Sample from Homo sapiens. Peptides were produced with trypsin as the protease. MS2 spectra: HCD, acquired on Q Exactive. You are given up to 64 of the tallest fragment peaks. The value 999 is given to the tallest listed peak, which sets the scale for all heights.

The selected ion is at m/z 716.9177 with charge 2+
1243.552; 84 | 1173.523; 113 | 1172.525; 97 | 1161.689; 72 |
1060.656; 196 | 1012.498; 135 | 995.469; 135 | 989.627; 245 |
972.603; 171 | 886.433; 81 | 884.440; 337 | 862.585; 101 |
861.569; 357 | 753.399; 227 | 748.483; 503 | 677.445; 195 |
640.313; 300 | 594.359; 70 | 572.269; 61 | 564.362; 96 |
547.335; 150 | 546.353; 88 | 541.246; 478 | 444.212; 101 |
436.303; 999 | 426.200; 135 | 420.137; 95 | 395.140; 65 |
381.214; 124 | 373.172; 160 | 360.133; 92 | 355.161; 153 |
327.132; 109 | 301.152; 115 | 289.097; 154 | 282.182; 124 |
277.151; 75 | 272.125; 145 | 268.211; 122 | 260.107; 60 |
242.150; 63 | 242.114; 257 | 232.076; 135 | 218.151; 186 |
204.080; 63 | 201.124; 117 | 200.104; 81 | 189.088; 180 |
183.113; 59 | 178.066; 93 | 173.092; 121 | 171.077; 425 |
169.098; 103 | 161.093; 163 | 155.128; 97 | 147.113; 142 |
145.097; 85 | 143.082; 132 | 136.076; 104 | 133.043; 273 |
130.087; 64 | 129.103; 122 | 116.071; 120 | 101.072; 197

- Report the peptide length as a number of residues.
  Residue count: 14.

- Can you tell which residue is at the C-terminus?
  Lysine, symbol K.

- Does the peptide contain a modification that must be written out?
  Yes. Modification list: a heavy SILAC label on K14.

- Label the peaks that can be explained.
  {"y1": 155.128, "y2": 268.211, "y4": 436.303, "y5": 564.362, "y6": 677.445, "y7": 748.483, "y8": 861.569, "y9": 989.627, "y10": 1060.656, "b3": 272.125, "b4": 373.172, "b5": 444.212, "b6": 572.269, "y5-NH3": 547.335, "y9-NH3": 972.603, "b4-H2O": 355.161, "b5-H2O": 426.200, "int. PAL": 282.182, "int. TAQ": 301.152, "imm Q": 101.072}

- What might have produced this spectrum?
  GDVTAQIALQPALK(+8), probability 99%

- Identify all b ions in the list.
  b3, b4, b5 and b6.

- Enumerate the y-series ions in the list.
  y1, y2, y4, y5, y6, y7, y8, y9 and y10.